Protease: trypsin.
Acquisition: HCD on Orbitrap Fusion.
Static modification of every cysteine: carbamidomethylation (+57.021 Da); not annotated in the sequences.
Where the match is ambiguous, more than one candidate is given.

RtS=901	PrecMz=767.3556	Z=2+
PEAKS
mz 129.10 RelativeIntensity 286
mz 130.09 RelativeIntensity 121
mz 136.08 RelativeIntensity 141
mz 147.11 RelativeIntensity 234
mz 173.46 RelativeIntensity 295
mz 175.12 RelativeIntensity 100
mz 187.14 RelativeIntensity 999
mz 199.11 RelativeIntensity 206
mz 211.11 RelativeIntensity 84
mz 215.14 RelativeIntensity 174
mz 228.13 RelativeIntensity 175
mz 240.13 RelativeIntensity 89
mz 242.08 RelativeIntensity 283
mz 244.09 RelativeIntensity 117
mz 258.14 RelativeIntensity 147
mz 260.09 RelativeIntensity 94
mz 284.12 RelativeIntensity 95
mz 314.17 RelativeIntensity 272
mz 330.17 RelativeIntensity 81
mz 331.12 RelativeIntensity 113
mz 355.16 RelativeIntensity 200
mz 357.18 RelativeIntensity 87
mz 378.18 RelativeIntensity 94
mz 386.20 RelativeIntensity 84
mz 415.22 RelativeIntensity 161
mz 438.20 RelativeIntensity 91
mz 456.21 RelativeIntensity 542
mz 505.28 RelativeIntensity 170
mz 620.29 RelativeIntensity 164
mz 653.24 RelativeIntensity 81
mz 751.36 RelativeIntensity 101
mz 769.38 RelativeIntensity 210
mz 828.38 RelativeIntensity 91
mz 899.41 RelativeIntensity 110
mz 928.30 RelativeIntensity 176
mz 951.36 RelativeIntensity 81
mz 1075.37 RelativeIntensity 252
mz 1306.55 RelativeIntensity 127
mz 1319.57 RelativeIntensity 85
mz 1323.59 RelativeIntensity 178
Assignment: TIDQDNNLTDEQK
Certainty: strong, 90%
Modifications: none
Elemental formula: C61H100N18O28
Precursor error: +0.8 ppm
Matched intensity: 34%
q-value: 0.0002
Stretches of unproven order: T1-I2, Q4-L8, T9-Q12
Peak annotations:
mz,ion
187.14,a2
129.10,y1-H2O
147.11,y1
215.14,b2
620.29,y5
258.14,y2-NH3
130.09,y1-NH3
357.18,internal IDQ
1319.57,y11
386.20,y3-H2O
330.17,b3